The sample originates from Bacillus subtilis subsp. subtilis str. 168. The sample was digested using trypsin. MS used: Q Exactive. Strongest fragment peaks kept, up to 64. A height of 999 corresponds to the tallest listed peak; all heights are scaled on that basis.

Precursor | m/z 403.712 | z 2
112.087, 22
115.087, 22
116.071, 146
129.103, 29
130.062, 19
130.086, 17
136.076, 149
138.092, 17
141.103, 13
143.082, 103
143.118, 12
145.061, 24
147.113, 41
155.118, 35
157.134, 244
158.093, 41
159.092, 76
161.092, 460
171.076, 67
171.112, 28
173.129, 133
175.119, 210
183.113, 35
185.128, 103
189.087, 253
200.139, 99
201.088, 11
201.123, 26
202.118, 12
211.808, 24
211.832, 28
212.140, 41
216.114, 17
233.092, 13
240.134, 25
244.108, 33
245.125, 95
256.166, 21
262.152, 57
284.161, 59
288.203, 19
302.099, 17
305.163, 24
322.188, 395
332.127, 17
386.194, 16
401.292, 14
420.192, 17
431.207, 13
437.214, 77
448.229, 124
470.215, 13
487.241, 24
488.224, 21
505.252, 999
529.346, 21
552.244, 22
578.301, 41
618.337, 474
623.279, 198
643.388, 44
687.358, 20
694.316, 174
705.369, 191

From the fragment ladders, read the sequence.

The precursor at m/z 403.712 with charge 2+ has a neutral mass of 805.409 Da.

y ions in order from the C-terminus, measured from water plus a proton (19.018):
y1 175.119: +156.101 = R
y2 262.152: +87.033 = S
y3 448.229: +186.077 = W
y4 505.252: +57.023 = G
y5 618.337: +113.085 = L/I
y6 705.369: +87.032 = S
From the last y ion to the intact peptide (MH+): 101.05 = T

TSIGWSR, calculated mass 805.408 Da, is the peptide that was matched. Caveat: nothing in these steps tells L from I.

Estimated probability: 99%
Matched peaks: 175.12 (y1) | 262.15 (y2) | 448.23 (y3) | 505.25 (y4) | 618.34 (y5) | 705.37 (y6) | 189.09 (b2) | 158.09 (y1-NH3) | 245.13 (y2-NH3) | 431.21 (y3-NH3) | 487.24 (y4-H2O) | 488.22 (y4-NH3) | 687.36 (y6-H2O) | 171.08 (b2-H2O) | 284.16 (b3-H2O) | 161.09 (a2) | 143.12 (int IG-CO) | 171.11 (int IG) | 173.13 (int SI-CO) | 183.11 (int SI-H2O) | 201.12 (int SI) | 216.11 (int GW-CO) | 244.11 (int GW) | 112.09 (immonium R-NH3) | 159.09 (immonium W)